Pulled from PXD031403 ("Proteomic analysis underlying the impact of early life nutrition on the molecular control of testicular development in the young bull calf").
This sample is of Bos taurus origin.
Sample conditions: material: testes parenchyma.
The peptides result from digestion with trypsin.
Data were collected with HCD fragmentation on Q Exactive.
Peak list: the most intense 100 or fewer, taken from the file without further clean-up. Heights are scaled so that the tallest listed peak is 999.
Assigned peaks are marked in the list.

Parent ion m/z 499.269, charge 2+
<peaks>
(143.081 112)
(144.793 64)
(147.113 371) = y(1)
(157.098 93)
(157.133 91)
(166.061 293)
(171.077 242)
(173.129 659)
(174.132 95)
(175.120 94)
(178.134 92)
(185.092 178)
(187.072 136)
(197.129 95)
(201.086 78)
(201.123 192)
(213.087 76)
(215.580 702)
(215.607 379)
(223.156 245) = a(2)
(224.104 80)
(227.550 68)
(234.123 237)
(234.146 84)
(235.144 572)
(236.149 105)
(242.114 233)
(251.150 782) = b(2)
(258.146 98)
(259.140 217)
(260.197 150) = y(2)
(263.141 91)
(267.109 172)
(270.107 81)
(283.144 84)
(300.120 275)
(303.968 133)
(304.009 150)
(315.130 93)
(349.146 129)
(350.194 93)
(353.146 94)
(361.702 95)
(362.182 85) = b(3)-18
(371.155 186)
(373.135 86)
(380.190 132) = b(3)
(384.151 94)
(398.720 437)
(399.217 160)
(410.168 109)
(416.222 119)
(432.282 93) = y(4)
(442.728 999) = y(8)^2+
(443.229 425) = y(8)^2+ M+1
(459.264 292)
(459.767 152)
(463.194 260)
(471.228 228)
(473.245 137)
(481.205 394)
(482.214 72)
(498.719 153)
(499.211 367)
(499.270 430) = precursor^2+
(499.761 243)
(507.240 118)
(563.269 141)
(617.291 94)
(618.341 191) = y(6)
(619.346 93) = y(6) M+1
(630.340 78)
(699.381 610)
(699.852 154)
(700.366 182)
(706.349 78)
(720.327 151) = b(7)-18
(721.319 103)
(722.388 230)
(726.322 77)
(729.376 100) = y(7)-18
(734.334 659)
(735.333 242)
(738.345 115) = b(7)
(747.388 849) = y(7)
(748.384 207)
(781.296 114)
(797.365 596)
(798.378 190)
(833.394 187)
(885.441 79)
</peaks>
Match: LHEADATLK (99%)
Chemical formula: C43H72N12O15; Matched intensity: 26%; Backbone bonds with an ion: 6 of 8; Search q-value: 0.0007; Protein: Golgin subfamily A member 5 (GOLGA5, A5D7A5); Protein positions: 355-363; Precursor neutral mass: 996.523 Da; Residues the ladder does not order: A4-D5, A6-T7